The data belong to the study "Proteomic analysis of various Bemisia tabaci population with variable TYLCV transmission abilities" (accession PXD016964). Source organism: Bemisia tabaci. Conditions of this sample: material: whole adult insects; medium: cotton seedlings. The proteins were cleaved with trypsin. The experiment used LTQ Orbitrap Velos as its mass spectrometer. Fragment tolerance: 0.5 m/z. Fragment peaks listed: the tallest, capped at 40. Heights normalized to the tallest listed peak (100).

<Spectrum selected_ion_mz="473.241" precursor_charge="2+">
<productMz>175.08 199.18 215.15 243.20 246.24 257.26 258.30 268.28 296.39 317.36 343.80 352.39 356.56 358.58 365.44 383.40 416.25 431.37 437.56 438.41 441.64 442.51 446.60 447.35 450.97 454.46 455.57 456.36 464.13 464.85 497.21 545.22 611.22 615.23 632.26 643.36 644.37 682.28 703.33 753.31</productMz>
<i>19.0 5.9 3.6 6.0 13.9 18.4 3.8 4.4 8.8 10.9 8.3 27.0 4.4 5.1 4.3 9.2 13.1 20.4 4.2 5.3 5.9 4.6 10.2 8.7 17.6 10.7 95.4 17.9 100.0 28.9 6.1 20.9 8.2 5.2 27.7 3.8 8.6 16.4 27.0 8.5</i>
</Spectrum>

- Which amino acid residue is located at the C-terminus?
  Arginine [R].

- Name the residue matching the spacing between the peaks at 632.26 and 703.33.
  The step is 71.07; alanine (A) has residue mass 71.04 and matches it.

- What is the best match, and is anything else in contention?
  #1 ELASNNAAR: 0.99

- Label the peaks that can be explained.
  [(464.13, "parent-H2O^2"), (632.26, "y6"), (352.39, "y7^2"), (703.33, "y7"), (545.22, "y5"), (175.08, "y1"), (682.28, "b7-H2O"), (246.24, "y2"), (753.31, "b8-H2O"), (611.22, "b6-H2O"), (497.21, "b5-H2O"), (243.20, "b2"), (615.23, "y6-NH3"), (215.15, "a2")]

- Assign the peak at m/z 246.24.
  The signal at m/z 246.24 corresponds to y2, namely the last 2 residues (AR), charge 1+.

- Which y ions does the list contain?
  y1, y2, y5, y6 and y7.